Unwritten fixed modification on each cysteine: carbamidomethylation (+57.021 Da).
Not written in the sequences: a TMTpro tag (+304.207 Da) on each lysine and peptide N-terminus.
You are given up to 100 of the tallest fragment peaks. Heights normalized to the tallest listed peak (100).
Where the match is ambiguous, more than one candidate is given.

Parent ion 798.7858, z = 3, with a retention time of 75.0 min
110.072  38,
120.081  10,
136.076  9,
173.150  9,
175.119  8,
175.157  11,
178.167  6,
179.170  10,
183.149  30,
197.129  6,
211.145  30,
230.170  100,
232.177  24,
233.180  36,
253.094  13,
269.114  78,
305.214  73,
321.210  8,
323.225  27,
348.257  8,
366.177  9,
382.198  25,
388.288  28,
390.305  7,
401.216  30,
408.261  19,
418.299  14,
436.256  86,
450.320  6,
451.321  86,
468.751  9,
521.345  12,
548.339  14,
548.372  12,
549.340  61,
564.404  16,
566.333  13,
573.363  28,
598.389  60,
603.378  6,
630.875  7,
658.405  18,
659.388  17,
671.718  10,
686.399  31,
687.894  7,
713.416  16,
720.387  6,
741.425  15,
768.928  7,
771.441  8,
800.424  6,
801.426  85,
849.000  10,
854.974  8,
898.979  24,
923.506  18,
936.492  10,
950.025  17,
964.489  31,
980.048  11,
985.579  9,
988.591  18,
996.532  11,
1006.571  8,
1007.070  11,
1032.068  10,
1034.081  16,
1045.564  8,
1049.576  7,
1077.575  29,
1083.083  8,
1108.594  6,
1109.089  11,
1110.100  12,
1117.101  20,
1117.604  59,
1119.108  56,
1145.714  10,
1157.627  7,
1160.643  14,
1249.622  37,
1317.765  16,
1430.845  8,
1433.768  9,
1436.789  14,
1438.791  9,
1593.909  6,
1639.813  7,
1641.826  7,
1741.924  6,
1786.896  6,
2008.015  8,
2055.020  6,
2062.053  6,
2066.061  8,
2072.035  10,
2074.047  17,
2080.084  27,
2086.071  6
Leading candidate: MLHDYIGDKDFK (99%)
Modifications: only the fixed ones; Chemical formula: C91[13C]21H175N19[15N]6O29S; Calculated monoisotopic mass: 2393.3235 Da; Mass error: +5.0 ppm; Intensity explained: 48%; Bond coverage: 11 of 11; Measured neutral mass: 2393.336 Da; Stretches of unproven order: none
Annotated peaks: y1+ 451.32, b1+ 436.26, b4+ 801.43, tag ion 305.21, b2+ 549.34, y2+ 598.39, H immonium 110.07, b8+ 1249.62, b5+ 964.49, b3+ 686.40, b4++ 401.22, b6+ 1077.58, y4++ 573.36, b10++ 898.98, a1+ 408.26, a3+ 658.41, y10++ 923.51, y6++ 659.39, y6+ 1317.77, y3+ 713.42, internal DK 548.34, internal HD 253.09, a2+ 521.35, y11++ 980.05, y4+ 1145.71, a5+ 936.49, F immonium 120.08, Y immonium 136.08, internal LHD 366.18, y7+ 1430.85, y9++ 854.97, y5++ 630.88, a6+ 1049.58, internal GDKD 720.39, y8+ 1593.91

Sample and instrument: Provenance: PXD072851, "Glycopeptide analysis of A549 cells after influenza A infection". Experimental condition: organism: Homo sapiens; influenza A virus; strain: A549; material: cells; fraction: F14. Proteins were proteolysed with trypsin. Fragment ions were generated by HCD.